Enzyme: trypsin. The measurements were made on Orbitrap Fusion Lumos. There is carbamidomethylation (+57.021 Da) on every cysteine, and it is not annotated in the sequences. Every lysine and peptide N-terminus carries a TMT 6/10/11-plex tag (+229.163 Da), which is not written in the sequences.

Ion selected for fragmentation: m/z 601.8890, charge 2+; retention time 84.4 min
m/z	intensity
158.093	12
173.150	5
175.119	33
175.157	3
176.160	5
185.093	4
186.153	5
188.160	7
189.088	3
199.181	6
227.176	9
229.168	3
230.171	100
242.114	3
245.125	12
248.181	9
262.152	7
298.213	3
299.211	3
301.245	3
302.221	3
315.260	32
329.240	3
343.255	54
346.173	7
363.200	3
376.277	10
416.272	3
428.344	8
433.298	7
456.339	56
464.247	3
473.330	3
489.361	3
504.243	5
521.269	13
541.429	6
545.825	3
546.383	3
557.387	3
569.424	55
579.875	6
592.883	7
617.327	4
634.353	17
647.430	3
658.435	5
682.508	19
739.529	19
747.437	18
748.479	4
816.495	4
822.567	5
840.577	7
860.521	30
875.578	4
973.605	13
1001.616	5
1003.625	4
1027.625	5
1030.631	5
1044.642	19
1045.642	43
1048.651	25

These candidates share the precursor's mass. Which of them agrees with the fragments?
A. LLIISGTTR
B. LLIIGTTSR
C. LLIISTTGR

It's B: LLIIGTTSR. Matched b and y ions by option: 9 for A, 14 for B and 9 for C.

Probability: 99%
Peak labels: 175.119 y1; 262.152 y2; 363.200 y3; 464.247 y4; 521.269 y5; 634.353 y6; 747.437 y7; 860.521 y8; 343.255 b1; 456.339 b2; 569.424 b3; 682.508 b4; 739.529 b5; 840.577 b6; 158.093 y1-NH3; 245.125 y2-NH3; 346.173 y3-NH3; 504.243 y5-NH3; 617.327 y6-NH3; 822.567 b6-H2O; 315.260 a1; 428.344 a2; 541.429 a3; 592.883 prec-H2O^2; 189.088 internal-TS; 199.181 internal-LI-CO; 227.176 internal-LI; 230.171 tag ion